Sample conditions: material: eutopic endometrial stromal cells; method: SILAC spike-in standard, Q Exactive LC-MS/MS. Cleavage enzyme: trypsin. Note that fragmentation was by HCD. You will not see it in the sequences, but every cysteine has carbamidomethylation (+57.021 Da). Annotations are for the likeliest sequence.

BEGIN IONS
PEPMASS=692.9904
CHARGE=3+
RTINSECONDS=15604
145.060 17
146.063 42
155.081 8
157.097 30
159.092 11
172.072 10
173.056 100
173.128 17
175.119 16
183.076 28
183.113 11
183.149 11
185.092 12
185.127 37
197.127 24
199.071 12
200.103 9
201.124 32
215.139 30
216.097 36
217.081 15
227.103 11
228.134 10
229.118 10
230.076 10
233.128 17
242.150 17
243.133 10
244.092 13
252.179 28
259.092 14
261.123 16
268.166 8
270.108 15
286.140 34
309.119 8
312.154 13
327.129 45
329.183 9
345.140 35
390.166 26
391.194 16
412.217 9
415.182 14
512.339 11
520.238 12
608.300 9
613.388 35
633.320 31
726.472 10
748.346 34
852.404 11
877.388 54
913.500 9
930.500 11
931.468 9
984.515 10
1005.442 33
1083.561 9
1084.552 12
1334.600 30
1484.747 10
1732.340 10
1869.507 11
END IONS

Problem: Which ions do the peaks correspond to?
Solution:
175.119	y1 +R
391.194	y3 +SE
520.238	y4 +E
633.320	y5 +L
748.346	y6 +D
877.388	y7 +E
1005.442	y8 +Q
1334.600	y11 +SEL
173.056	b1 +[+43.0058]-E
286.140	b2 +L
415.182	b3 +E
145.060	a1
327.129	internal-ESQ-H2O
329.183	internal-SQI
345.140	internal-ESQ

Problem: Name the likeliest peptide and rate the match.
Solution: [+43.0058]-ELESQISELQEDLESER
How sure: high